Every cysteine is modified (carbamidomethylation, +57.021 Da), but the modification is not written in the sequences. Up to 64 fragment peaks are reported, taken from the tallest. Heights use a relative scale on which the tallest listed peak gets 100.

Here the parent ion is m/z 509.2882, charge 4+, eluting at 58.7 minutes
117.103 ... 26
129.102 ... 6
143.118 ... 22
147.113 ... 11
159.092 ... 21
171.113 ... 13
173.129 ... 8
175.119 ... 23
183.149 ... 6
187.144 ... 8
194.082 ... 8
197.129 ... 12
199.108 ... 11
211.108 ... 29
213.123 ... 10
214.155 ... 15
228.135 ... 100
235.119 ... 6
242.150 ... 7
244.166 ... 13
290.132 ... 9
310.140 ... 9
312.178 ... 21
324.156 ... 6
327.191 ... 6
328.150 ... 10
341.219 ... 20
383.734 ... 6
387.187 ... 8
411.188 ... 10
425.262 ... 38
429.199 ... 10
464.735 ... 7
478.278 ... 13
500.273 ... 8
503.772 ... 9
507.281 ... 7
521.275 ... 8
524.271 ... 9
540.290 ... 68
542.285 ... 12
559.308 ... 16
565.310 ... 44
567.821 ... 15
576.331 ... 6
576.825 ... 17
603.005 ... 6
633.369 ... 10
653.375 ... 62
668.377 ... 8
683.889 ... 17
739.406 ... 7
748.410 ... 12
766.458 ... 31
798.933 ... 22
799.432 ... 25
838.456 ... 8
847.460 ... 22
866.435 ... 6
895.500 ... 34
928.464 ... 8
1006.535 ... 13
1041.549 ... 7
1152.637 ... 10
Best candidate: KVQ(+0.98)LPTETLQELLDLHR
Probability correct: 65%
Also possible: KVQLPTETLQ(+0.98)ELLDLHR, 20%
Neutral mass: 2033.124 Da
Fragment annotation for the leading candidate: [(175.119, "y1"), (312.178, "y2"), (425.262, "y3"), (540.290, "y4"), (653.375, "y5"), (327.191, "y5²⁺"), (766.458, "y6"), (383.734, "y6²⁺"), (895.500, "y7"), (1006.535, "y8-NH3"), (503.772, "y8-NH3²⁺"), (739.406, "b13-NH3²⁺"), (310.140, "internal PTE-H2O"), (328.150, "internal PTE"), (429.199, "internal PTET"), (542.285, "internal PTETL")]

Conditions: Species: Homo sapiens. Dissociation method: HCD.